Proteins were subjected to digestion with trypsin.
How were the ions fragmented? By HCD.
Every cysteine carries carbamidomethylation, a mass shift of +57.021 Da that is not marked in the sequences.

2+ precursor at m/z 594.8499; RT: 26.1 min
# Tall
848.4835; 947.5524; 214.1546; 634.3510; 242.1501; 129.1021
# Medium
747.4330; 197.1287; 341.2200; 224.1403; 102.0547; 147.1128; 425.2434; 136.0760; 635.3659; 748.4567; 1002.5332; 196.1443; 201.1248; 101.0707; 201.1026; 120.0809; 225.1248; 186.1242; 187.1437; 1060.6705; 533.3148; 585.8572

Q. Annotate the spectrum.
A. 848.4835 -> y7; 947.5524 -> y8; 214.1546 -> a2; 634.3510 -> y5; 242.1501 -> b2; 129.1021 -> y1-H2O; 747.4330 -> y6; 341.2200 -> b3; 224.1403 -> b2-H2O; 102.0547 -> Imm-E; 147.1128 -> y1; 425.2434 -> b4-NH3; 201.1248 -> VT internal; 101.0707 -> a1; 225.1248 -> b2-NH3

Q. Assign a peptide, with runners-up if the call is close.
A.
1. QLVTITTREK (0.99)